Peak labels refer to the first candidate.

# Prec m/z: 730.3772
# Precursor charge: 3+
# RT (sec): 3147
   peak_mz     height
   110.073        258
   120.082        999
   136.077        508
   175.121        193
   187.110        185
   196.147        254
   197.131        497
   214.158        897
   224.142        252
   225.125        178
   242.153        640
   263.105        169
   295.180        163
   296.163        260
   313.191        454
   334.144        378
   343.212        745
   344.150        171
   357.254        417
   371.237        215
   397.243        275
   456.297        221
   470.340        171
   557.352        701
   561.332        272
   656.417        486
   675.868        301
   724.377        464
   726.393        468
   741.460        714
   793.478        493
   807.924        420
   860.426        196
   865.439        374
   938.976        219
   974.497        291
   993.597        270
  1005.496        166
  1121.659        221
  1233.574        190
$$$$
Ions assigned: y1 at 175.121; y3 at 343.212; y4 at 456.297; y5 at 557.352; y6 at 656.417; y7 at 793.478; y7++ at 397.243; y9 at 993.597; y11 at 1121.659; y11++ at 561.332; y13++ at 675.868; y14++ at 726.393; y15++ at 807.924; y16++ at 865.439; y17++ at 938.976; y18++ at 974.497; b2 at 242.153; b3 at 313.191; b2-H2O at 224.142; b2-NH3 at 225.125; b3-H2O at 295.180; b3-NH3 at 296.163; a2 at 214.158; parent-H2O+++ at 724.377; internal-FD at 263.105; internal-AFD at 334.144; imm(H) at 110.073; imm(F) at 120.082; imm(Y) at 136.077
Leading candidate: QLAFDYTNDGASLHVTLPAR 0.90
Mods: none | Monoisotopic mass: 2188.0913 Da | Matched intensity: 78% | Bond coverage: 14 of 19 | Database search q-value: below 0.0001 | Observed mass: 2188.110 Da

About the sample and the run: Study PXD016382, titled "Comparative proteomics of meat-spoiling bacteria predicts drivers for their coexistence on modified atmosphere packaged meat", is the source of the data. Sample details: material: bacterial cells; medium: meat simulation medium; time: exponential growth phase. The protein sample was treated with trypsin for digestion. The measurements used Q Exactive HF-X as the mass spectrometer and HCD for fragmentation.